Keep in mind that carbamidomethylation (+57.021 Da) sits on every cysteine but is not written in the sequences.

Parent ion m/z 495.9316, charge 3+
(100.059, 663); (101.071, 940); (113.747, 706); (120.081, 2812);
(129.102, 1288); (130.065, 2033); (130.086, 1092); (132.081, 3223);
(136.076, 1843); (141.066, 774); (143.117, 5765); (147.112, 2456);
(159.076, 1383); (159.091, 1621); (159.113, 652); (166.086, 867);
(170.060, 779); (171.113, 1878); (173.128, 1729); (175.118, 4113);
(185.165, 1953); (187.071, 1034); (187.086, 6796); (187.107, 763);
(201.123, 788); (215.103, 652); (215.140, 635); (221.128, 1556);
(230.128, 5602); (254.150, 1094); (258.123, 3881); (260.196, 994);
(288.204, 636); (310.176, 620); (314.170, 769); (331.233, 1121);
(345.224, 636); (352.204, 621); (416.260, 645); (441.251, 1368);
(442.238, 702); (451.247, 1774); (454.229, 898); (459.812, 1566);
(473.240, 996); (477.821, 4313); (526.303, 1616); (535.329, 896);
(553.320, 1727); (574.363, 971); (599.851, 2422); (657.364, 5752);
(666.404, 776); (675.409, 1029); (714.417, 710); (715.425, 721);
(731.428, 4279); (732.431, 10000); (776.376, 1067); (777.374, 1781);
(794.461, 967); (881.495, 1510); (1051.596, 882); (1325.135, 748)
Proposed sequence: ADTFGLSQLHQLR
Confidence: 0.99
Alternative assignments: none found
Share of listed intensity explained: 17%
Bond coverage: 9 of 12
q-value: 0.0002
From protein: Transcription-repair-coupling factor (mfd, P9WMQ5)
Residues: 936-948
Neutral mass: 1484.773 Da
Matched peaks:
y1 175.118
y2 288.204
y3 416.260
y4 553.320
y5 666.404
y6 794.461
y7 881.495
y7++ 441.251
y9 1051.596
y9++ 526.303
b2 187.071
a2 159.076
immonium Q 101.071
immonium F 120.081

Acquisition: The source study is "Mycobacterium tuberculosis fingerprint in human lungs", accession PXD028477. Organisms in this study: Homo sapiens and Mycobacterium tuberculosis H37Rv. The sample: material: exhaled breath condensate; extract: total protein, trypsin digest. The proteins had been digested by trypsin. Spectra were acquired on Q Exactive HF-X.